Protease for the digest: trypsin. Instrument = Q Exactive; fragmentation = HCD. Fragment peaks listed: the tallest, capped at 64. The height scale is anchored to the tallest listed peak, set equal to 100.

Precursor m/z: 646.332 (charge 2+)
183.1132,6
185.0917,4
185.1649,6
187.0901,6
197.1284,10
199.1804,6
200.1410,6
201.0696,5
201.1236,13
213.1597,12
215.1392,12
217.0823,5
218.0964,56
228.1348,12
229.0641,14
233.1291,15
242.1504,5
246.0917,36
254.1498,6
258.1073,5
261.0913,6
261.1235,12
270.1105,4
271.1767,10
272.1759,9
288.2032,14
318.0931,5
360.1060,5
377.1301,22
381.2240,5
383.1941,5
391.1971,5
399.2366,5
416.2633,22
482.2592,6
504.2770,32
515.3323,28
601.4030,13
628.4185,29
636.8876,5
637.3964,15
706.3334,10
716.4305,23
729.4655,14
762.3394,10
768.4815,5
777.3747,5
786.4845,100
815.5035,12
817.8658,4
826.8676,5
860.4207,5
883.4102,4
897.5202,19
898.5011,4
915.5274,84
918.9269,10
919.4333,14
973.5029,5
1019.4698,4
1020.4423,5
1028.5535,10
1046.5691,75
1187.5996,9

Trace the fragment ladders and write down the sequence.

A neutral mass of 1290.649 Da follows from the precursor at m/z 646.332 with charge 2+.

With water plus a proton (19.018) as the starting point, the y ladder from the C-terminus reads:
y2 288.2032: +269.1854 = a mass that would fit L/I + R
y3 416.2633: +128.0601 = Q
y4 515.3323: +99.0690 = V
y5 628.4185: +113.0862 = L/I
y6 729.4655: +101.0470 = T
y7 786.4845: +57.0190 = G
y8 915.5274: +129.0429 = E
y9 1046.5691: +131.0417 = M
From the last y ion up to MH+: 245.09 = a mass that would fit M + N

Stepping through the b ions from the N-terminus, beginning from a proton (1.007):
b2 246.0917: +245.0844 = a mass that would fit M + N
b3 377.1301: +131.0384 = M

Sequence with mass gaps: <245.0844>MEGTLVQ<269.1854>. L is written for L/I.

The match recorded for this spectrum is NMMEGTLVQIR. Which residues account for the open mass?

NM weighs 245.083, for the gap of 245.0844.
IR weighs 269.185, for the gap of 269.1854.
Peptide mass: 1290.642 Da (calculated).

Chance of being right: 0.99
Peak annotations: 288.2032 is y2, 416.2633 is y3, 515.3323 is y4, 628.4185 is y5, 729.4655 is y6, 786.4845 is y7, 915.5274 is y8, 1046.5691 is y9, 246.0917 is b2, 377.1301 is b3, 271.1767 is y2-NH3, 399.2366 is y3-NH3, 768.4815 is y7-H2O, 897.5202 is y8-H2O, 898.5011 is y8-NH3, 1028.5535 is y9-H2O, 229.0641 is b2-NH3, 360.1060 is b3-NH3, 218.0964 is a2, 185.1649 is int(LV-CO), 197.1284 is int(TL-H2O), 200.1410 is int(VQ-CO), 213.1597 is int(LV), 215.1392 is int(TL), 228.1348 is int(VQ), 242.1504 is int(QI), 261.0913 is int(ME)